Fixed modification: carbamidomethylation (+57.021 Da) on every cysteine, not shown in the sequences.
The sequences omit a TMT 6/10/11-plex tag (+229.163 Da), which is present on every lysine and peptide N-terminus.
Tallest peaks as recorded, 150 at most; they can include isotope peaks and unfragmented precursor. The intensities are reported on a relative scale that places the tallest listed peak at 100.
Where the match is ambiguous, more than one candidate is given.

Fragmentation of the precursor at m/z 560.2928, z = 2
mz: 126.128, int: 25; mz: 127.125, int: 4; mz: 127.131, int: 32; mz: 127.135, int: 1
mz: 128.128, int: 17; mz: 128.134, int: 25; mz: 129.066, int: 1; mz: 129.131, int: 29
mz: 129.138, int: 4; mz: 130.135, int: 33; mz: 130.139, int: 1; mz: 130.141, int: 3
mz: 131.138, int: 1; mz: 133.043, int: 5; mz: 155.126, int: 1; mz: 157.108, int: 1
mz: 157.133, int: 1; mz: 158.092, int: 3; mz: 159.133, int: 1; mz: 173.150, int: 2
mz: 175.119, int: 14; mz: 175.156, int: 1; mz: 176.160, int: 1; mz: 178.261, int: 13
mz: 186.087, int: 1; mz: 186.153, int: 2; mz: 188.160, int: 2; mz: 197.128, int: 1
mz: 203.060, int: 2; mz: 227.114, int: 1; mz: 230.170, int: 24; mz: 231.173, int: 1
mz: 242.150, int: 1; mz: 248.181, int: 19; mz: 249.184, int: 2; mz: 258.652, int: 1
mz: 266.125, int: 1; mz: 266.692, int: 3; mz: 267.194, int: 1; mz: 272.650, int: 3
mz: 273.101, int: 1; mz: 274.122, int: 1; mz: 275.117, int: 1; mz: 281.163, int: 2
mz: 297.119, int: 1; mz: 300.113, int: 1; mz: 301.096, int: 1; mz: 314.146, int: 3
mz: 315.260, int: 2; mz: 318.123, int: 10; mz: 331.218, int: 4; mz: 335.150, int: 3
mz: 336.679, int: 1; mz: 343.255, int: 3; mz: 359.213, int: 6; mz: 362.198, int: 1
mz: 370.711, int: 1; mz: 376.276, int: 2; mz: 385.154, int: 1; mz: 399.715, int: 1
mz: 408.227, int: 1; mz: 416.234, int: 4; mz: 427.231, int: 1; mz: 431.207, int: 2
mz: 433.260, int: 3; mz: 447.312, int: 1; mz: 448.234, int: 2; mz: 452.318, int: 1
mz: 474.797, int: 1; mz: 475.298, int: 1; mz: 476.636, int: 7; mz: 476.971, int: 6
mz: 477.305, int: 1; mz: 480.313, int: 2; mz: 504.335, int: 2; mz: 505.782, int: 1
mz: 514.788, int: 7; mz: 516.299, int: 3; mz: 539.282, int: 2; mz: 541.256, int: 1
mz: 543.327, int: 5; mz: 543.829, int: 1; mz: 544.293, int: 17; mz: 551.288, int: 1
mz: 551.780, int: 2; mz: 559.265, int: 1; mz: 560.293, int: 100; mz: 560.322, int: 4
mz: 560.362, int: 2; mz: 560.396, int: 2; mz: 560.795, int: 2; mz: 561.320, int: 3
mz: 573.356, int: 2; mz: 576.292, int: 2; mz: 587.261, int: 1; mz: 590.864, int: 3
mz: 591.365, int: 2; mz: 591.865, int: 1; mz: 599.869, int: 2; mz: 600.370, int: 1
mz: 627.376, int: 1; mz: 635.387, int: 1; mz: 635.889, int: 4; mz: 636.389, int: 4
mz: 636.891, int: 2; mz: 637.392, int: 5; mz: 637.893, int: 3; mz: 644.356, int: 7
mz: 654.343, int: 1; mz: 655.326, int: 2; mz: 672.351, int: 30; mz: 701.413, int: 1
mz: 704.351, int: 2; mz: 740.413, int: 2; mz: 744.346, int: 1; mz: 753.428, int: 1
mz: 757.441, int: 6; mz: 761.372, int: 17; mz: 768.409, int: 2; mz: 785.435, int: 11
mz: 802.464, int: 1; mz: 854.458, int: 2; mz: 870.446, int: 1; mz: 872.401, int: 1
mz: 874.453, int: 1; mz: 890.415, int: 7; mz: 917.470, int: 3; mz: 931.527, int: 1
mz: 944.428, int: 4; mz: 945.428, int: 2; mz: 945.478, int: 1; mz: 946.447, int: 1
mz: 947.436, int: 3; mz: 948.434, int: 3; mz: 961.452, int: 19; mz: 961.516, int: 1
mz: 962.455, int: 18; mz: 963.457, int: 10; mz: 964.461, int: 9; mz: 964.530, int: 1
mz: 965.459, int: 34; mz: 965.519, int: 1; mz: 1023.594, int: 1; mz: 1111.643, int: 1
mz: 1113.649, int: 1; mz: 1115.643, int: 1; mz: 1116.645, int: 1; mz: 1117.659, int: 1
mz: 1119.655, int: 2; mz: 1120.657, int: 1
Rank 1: EGQQLCR
Reliability: 99%
Competing matches: n/a
Monoisotopic mass: 1118.5705 Da
Precursor error: +0.5 ppm
Share of listed intensity explained: 61%
From protein: 2-hydroxyacyl-CoA lyase 2 (Ilvbl, A0A061I2U9)
Taxon: Cricetulus griseus
Residues whose order the peaks leave open: none
Peaks accounted for: 175.119 -> y1 | 335.150 -> y2 | 448.234 -> y3 | 576.292 -> y4 | 704.351 -> y5 | 761.372 -> y6 | 359.213 -> b1 | 416.234 -> b2 | 544.293 -> b3 | 672.351 -> b4 | 785.435 -> b5 | 157.108 -> y1-H2O | 158.092 -> y1-NH3 | 318.123 -> y2-NH3 | 431.207 -> y3-NH3 | 744.346 -> y6-NH3 | 654.343 -> b4-H2O | 655.326 -> b4-NH3 | 768.409 -> b5-NH3 | 331.218 -> a1 | 516.299 -> a3 | 644.356 -> a4 | 757.441 -> a5 | 551.288 -> precursor-H2O 2+ | 551.780 -> precursor-NH3 2+ | 560.293 -> precursor 2+ | 314.146 -> GQQ internal | 427.231 -> GQQL internal | 133.043 -> imm. C(cam) | 230.170 -> tag ion | 126.128 -> reporter ion | 127.125 -> reporter ion | 127.131 -> reporter ion | 127.135 -> reporter ion | 128.128 -> reporter ion | 128.134 -> reporter ion | 129.131 -> reporter ion | 129.138 -> reporter ion | 130.135 -> reporter ion | 130.139 -> reporter ion | 130.141 -> reporter ion | 131.138 -> reporter ion | 231.173 -> tag ion 13C

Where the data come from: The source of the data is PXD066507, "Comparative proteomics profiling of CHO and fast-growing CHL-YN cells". Taxon: Cricetulus griseus. The sample: tmt channels: CHO-K1-IgG cells, CHL-YN-IgG cells, lung tissue (triplicates); fraction: 23. Digestion protease: trypsin. Measured on Orbitrap Fusion Lumos (HCD).